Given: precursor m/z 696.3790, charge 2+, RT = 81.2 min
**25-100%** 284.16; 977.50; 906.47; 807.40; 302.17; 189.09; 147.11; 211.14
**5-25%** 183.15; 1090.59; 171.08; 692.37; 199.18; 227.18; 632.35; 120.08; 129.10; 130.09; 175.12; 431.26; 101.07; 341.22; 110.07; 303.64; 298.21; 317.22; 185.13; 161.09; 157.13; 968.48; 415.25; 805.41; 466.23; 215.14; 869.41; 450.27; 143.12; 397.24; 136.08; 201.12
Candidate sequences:
- STILAVDNFNGIK 99%
Formula: C62H102N16O20
Explained intensity: 73%
Species: Homo sapiens
Observed mass: 1390.743 Da
Residues the ladder does not order: S1-T2, N8-F9, G11-I12
Explained peaks: [(120.08, "immonium F"), (129.10, "y1-H2O+"), (130.09, "y1-NH3+"), (147.11, "y1+"), (157.13, "LA-CO internal"), (161.09, "a2+"), (171.08, "b2-H2O+"), (185.13, "LA internal"), (189.09, "b2+"), (199.18, "IL-CO internal"), (215.14, "TI internal"), (227.18, "IL internal"), (284.16, "b3-H2O+"), (298.21, "ILA internal"), (302.17, "b3+"), (317.22, "y3+"), (397.24, "b4-H2O+"), (415.25, "b4+"), (431.26, "y4+"), (692.37, "y6+"), (807.40, "y7+"), (906.47, "y8+"), (977.50, "y9+"), (1090.59, "y10+")]

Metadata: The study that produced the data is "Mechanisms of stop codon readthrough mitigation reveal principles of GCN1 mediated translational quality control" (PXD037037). The study covers Caenorhabditis elegans and Homo sapiens. The digestion used trypsin. Mass spectrometer: Q Exactive HF. Fragmentation method: HCD.